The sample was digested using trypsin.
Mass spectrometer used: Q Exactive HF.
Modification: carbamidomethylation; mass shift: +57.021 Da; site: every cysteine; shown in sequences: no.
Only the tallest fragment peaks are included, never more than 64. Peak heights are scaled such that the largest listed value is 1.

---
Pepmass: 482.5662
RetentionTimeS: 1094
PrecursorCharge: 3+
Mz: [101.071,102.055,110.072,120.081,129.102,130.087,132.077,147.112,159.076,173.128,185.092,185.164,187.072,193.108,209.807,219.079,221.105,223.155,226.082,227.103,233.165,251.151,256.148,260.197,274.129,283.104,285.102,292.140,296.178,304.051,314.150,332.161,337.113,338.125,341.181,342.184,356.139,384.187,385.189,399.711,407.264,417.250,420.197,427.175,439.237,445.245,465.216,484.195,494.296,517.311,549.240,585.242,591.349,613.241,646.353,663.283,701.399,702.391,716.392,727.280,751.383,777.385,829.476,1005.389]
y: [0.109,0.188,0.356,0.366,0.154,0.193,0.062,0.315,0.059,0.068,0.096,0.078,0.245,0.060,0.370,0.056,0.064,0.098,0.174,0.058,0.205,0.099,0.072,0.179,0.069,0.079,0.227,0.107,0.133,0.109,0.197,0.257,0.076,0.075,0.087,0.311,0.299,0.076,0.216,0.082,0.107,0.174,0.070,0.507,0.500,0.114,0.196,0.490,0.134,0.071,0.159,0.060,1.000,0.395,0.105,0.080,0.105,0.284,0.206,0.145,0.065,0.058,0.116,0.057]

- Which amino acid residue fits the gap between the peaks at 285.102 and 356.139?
  The gap comes to 71.037. The residue that fits is alanine (A), residue mass 71.037.

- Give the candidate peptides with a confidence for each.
  #1 HM[Oxidation]AAGENQPSFIK (prob. 99%)

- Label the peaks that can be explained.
  147.112 y1, 260.197 y2, 407.264 y3, 494.296 y4, 591.349 y5, 296.178 y5^2, 285.102 b2, 356.139 b3, 427.175 b4, 484.195 b5, 613.241 b6, 727.280 b7, 129.102 y1-H2O, 130.087 y1-NH3, 701.399 y6-H2O, 221.105 b2-CH4SO, 292.140 b3-CH4SO, 338.125 b3-H2O, 420.197 b5-CH4SO, 549.240 b6-CH4SO, 663.283 b7-CH4SO, 585.242 b11-NH3^2, 159.076 internal-GE-CO, 185.092 internal-PS, 187.072 internal-GE, 219.079 internal-M[Oxidation]A, 314.150 internal-PSF-H2O, 332.161 internal-PSF, 445.245 internal-PSFI, 101.071 Imm-Q, 102.055 Imm-E, 110.072 Imm-H, 120.081 Imm-F

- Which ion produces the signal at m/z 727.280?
  Ion: b7. m/z: 727.280. Corresponds to the first 7 residues (HMAAGEN), charge 1+.

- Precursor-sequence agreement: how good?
  The m/z calculates to 482.5662, so the error is -0.1 ppm.

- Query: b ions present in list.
  b2, b3, b4, b5, b6 and b7.